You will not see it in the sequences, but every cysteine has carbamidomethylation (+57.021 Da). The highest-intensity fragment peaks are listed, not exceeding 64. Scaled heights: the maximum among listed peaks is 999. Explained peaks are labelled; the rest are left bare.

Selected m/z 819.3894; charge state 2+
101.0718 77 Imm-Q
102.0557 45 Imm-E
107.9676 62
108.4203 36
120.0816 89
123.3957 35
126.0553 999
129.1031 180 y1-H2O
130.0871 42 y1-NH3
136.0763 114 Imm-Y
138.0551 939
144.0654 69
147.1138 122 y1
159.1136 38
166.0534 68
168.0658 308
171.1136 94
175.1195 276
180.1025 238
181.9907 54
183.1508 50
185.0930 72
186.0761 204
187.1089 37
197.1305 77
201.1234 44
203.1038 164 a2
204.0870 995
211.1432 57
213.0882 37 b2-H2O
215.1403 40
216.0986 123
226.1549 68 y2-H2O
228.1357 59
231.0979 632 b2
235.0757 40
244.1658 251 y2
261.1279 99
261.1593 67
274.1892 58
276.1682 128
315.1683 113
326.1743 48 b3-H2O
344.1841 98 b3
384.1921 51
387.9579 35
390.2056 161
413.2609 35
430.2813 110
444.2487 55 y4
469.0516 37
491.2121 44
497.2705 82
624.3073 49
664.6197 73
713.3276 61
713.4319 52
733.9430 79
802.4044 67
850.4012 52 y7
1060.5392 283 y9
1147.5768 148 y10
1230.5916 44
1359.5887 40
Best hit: TEIM(ox)SPLYQDEAPK
Match confidence: 99%
Chemical formula: C71H112N16O26S; Share of listed intensity explained: 27%; Backbone bonds with an ion: 8 of 13; Source protein: pre-rRNA 2'-O-ribose RNA methyltransferase FTSJ3 (FTSJ3, Q8IY81); Location: 580-593; Species: Homo sapiens; Measured neutral mass: 1636.764 Da; Order not fixed by the main ion series: T1-E2, P6-L7, Y8-D10, E11-A12

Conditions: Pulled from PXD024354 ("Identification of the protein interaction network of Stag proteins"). Source organism: Homo sapiens. The study maps chromatin-bound STAG1 (SA1) interaction partners in HCT116 cells with and without acute auxin-induced RAD21 (cohesin) degradation. SA1 immunoprecipitations from untreated, auxin-treated, control siRNA and SA1 siRNA cells, plus IgG mock pulldowns, were compared by label-free quantification in three biological replicates. Sample details: strain: HCT116 RAD21-mAID-mClover OsTIR1; material: chromatin-bound protein immunoprecipitate. The peptides result from digestion with trypsin. For these measurements the instrument was Q Exactive. Peaks come from MaxQuant's processed lists, in which most multiply charged fragments are given as 1+.